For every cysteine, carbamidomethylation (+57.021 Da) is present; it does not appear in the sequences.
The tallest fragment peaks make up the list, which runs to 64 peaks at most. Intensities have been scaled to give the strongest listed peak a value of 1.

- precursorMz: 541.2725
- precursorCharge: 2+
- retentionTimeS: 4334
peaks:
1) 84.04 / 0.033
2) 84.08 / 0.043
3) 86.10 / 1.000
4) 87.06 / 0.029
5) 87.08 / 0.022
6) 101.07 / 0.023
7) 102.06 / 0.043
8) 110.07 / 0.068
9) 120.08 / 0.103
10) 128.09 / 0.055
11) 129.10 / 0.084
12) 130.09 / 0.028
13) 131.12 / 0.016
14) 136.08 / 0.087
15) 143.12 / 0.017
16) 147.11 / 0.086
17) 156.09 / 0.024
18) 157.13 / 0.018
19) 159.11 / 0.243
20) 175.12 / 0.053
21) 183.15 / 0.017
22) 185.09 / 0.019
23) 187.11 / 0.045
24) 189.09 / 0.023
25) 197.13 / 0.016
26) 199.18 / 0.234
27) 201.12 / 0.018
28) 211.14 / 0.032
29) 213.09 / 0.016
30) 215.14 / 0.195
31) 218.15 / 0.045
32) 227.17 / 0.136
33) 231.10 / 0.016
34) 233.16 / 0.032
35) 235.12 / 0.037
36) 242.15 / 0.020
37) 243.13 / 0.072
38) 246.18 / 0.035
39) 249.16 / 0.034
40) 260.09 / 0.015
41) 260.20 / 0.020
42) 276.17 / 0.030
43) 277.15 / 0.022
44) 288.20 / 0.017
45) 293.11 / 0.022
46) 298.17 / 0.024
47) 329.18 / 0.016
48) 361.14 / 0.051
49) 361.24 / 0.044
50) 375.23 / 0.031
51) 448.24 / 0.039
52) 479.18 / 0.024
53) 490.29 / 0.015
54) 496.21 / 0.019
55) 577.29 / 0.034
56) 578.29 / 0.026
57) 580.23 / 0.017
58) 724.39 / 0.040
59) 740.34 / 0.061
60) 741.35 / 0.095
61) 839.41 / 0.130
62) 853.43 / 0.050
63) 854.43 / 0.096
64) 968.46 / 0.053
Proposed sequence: LEDSFETLK
Est. probability: 0.99
Also possible: none in contention
PTMs: none; Chemical formula: C48H76N10O18; Error: -3.2 ppm; Share of listed intensity explained: 49%; Bonds covered: 7 of 8; Source protein: Transmembrane and coiled-coil domains protein 1 (Tmcc1, Q69ZZ6); Location: 472-480; Measured neutral mass: 1080.530 Da; Order not fixed by the main ion series: S4-F5
Fragment assignments: 84.04 = imm. E-18; 84.08 = imm. K-17; 86.10 = imm. L/I; 102.06 = imm. E; 120.08 = imm. F; 129.10 = y1-18; 130.09 = y1-17; 147.11 = y1; 213.09 = internal-ET-18; 215.14 = a2; 231.10 = internal-ET; 243.13 = b2; 260.20 = y2; 361.24 = y3; 490.29 = y4; 724.39 = y6; 839.41 = y7; 968.46 = y8

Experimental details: Sample organism: Mus musculus. Recorded for this sample: strain: Pkd1 flox/flox; Pax8rtTA; TetOCre; material: primary kidney cell culture; extract: anti-Anks3 immunoprecipitate, 75 kDa gel band. Enzymatic digestion was performed using trypsin. Tandem mass spectra were obtained on Q Exactive Plus.